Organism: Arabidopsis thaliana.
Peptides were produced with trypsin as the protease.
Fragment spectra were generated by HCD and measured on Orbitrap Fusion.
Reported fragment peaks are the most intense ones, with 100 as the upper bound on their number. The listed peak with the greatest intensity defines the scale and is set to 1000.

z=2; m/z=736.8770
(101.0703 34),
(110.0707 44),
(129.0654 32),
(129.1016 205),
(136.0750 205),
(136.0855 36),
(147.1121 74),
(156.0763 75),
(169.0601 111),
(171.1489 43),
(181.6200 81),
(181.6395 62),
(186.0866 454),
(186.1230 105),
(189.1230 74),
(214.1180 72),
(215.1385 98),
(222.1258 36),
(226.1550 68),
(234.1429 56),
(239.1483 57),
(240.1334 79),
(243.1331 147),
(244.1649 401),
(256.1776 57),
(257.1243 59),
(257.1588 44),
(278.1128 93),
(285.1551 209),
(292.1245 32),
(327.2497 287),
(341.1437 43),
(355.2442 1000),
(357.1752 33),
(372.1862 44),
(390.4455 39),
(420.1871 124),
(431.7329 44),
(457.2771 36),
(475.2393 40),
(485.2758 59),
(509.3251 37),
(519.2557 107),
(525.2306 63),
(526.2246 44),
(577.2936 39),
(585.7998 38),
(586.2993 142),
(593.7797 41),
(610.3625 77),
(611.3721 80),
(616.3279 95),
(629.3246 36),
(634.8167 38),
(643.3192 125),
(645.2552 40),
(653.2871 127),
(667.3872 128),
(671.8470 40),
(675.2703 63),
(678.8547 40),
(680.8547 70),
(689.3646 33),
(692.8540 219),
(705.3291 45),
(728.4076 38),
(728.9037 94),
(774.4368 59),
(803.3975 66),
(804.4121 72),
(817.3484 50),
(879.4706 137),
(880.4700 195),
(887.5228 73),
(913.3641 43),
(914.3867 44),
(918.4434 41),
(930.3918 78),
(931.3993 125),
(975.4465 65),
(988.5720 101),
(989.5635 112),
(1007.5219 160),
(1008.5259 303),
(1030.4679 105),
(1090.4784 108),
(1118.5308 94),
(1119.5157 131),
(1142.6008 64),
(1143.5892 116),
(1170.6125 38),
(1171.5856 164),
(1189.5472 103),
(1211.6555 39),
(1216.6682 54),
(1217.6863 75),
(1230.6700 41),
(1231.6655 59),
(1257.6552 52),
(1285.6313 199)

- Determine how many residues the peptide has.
  14 amino acid residues.

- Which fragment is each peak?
  189.1230 is y2 +VA, 1118.5308 is y11, 256.1776 is b2 +RV, 355.2442 is b3 +V, 509.3251 is b5 +PG, 610.3625 is b6 +T, 667.3872 is b7 +G, 879.4706 is b9 +PD, 1007.5219 is b10 +Q, 1170.6125 is b11 +Y, 585.7998 is b11 2+, 285.1551 is y3-H2O, 239.1483 is b2-NH3, 431.7329 is b9-NH3 2+, 577.2936 is b11-NH3 2+, 327.2497 is a3, 1142.6008 is a11, 341.1437 is int PDQ, 525.2306 is int PGTGPD, 101.0703 is Q immonium, 136.0750 is Y immonium

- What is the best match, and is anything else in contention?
  RVVPGTGPDQYNVA (confidence 99%)

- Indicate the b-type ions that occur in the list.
  b2, b3, b5, b6, b7, b9, b10 and b11.